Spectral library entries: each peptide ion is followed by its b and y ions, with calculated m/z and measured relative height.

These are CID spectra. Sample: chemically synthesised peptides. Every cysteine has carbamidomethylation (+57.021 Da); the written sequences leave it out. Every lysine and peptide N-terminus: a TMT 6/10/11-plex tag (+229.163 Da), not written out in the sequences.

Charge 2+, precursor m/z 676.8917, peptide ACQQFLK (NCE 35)
301.207|37 (b1)
376.276|100 (y1)
461.238|37 (b2)
489.360|64 (y2)
526.792|2 (y6++)
589.297|40 (b3)
636.428|73 (y3)
717.355|64 (b4)
764.487|45 (y4)
864.424|74 (b5)
892.545|28 (y5)
977.508|74 (b6)
1052.576|62 (y6)

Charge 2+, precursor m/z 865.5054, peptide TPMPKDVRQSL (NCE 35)
331.218|9 (b1)
503.294|2 (y4)
559.311|5 (b3)
564.828|4 (b6++)
586.353|4 (y8++)
602.362|100 (y5)
614.362|2 (b7++)
692.413|8 (b8++)
700.400|33 (y10++)
717.389|2 (y6)
756.442|3 (b9++)
799.958|9 (b10++)
1013.622|2 (b5)
1128.649|90 (b6)
1171.700|9 (y8)
1227.717|1 (b7)
1399.793|29 (y10)

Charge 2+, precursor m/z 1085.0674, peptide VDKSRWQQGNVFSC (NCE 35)
329.239|3 (b1)
413.149|2 (y3)
444.266|21 (b2)
512.217|1 (y4)
626.260|3 (y5)
679.901|7 (b7++)
683.282|5 (y6)
743.930|16 (b8++)
772.441|15 (b9++)
801.523|9 (b3)
811.340|6 (y7)
829.462|94 (b10++)
863.438|100 (y12++)
878.997|67 (b11++)
888.555|14 (b4)
920.952|32 (y13++)
939.399|5 (y8)
952.531|72 (b12++)
996.047|74 (b13++)
1044.657|32 (b5)
1230.736|5 (b6)
1281.579|4 (y10)
1358.794|9 (b7)
1368.611|9 (y11)
1486.853|8 (b8)
1543.875|1 (b9)
1657.917|4 (b10)
1725.869|20 (y12)
1756.986|2 (b11)
1840.896|5 (y13)
1904.054|2 (b12)